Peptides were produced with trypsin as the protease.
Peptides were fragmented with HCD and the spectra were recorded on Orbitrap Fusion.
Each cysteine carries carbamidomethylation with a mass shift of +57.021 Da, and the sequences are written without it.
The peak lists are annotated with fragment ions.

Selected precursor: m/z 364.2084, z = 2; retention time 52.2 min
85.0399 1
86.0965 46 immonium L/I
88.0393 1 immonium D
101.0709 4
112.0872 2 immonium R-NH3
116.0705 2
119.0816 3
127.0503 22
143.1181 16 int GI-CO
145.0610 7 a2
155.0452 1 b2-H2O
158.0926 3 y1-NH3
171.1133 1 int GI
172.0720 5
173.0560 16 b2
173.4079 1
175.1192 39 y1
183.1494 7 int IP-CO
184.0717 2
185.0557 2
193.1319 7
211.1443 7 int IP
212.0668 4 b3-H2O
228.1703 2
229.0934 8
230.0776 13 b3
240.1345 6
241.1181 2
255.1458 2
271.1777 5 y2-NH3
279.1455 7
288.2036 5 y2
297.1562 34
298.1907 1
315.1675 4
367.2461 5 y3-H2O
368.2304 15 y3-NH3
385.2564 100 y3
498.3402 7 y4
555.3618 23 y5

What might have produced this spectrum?
#1 GDGIPLR [very strong, 99%]

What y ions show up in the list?
y1, y2, y3, y4 and y5.